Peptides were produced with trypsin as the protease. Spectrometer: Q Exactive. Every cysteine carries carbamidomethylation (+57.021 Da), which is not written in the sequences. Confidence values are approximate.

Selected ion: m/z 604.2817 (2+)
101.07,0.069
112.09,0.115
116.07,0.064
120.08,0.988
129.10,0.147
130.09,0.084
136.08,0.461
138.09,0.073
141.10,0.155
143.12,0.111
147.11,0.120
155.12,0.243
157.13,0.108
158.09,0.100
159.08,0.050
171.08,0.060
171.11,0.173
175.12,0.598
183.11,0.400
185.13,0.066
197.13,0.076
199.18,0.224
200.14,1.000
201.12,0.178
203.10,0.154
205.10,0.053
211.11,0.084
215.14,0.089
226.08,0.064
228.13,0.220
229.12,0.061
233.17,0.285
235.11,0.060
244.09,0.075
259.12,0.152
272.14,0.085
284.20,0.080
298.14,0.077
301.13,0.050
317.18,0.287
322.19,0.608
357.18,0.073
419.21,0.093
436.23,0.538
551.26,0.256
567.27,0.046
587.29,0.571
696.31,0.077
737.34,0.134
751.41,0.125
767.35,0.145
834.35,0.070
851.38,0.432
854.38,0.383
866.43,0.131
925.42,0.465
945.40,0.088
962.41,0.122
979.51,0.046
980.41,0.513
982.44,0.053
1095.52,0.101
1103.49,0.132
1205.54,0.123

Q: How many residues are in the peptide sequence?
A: The peptide has 9 residues.

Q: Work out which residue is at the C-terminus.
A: Arginine, R.

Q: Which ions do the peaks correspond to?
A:
112.09 immonium R-NH3
120.08 immonium F
158.09 y1-NH3
175.12 y1
200.14 a2
211.11 b2-NH3
226.08 internal-EN-H2O
228.13 b2
244.09 internal-EN
272.14 y2-NH3
301.13 internal-NW
357.18 b3
419.21 y3-NH3
436.23 y3
551.26 y4
737.34 y5
834.35 y6-NH3
851.38 y6
962.41 y7-H2O
980.41 y7

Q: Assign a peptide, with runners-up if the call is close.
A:
1. NLENWDFNR (confident)

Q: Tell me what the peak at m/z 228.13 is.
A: The m/z 228.13 peak is b2, meaning the first 2 residues (NL), charge 1+.